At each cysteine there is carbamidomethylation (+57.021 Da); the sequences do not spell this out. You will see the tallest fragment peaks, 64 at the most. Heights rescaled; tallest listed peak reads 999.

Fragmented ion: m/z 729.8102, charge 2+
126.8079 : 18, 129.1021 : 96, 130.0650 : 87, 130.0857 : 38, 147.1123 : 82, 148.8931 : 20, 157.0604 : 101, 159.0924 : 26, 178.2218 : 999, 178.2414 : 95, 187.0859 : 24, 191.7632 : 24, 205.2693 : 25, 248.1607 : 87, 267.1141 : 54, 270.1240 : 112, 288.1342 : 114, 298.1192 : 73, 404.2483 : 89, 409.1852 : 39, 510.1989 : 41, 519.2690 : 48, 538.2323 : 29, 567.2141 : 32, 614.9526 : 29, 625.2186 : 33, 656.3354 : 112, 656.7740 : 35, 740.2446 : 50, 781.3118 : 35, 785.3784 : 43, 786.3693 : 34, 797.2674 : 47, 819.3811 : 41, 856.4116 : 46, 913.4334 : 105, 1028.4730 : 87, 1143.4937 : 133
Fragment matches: y1 +K at 147.1123 | y2 +T at 248.1607 | y4 +GV at 404.2483 | y5 +D at 519.2690 | y6 +H at 656.3354 | y7 +E at 785.3784 | y8 +A at 856.4116 | y9 +G at 913.4334 | y10 +D at 1028.4730 | y11 +D at 1143.4937 | y1-H2O at 129.1021 | y1-NH3 at 130.0857 | y12-NH3++ at 656.7740 | b2-H2O at 298.1192 | a2 at 288.1342 | internal-HDGV at 409.1852 | imm. W at 159.0924
Best match: EWDDGAEHDGVTK (0.99)
Modified residues: none | Theoretical neutral mass: 1457.6059 Da | Precursor mass error: -0.0 ppm | Bonds covered: 10 of 12 | Order not fixed by the main ion series: E1-W2, G10-V11

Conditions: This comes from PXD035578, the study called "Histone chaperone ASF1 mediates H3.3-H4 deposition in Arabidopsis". Organism: Arabidopsis thaliana. The sample: strain: Col-0; method: IP-MS, 140 min gradient, Orbitrap. The peptides result from digestion with trypsin. The technique used to fragment the peptides was HCD.